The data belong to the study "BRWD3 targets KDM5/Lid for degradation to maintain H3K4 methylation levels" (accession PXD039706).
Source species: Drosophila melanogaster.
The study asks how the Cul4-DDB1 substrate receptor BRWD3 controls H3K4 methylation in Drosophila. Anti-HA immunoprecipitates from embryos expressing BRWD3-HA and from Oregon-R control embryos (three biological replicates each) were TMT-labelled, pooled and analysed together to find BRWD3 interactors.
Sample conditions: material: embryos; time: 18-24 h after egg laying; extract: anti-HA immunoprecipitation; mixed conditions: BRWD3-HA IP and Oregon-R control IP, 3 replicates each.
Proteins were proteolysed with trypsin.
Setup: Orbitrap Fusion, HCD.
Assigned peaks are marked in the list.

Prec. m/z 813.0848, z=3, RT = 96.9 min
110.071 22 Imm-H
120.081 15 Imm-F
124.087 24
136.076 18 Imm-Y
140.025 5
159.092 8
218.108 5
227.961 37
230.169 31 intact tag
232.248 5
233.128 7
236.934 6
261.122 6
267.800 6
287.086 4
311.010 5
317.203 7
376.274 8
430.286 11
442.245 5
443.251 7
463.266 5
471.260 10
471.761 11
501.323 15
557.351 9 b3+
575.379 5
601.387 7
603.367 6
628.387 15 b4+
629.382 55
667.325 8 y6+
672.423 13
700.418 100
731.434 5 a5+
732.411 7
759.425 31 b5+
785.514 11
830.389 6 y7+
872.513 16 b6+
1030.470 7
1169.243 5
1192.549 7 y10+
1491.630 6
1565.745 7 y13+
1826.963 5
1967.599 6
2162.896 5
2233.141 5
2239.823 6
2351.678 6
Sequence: (+229.16)-VLDAMLPYLTNFYGNPHSR, 90%
Modifications: a TMT 6/10/11-plex tag on the N-terminus
Formula: C109[13C]4H170N27[15N]O30S
Monoisotopic mass: 2436.2463 Da
Precursor error: -5.6 ppm
Matched intensity: 30%
Bonds covered: 7 of 18
Protein match: Cysteine desulfurase, mitochondrial (Nfs1, Q9VKD3)
Taxon: Drosophila melanogaster
Order not fixed by the main ion series: V1-D3, P7-L9, T10-F12, G14-R19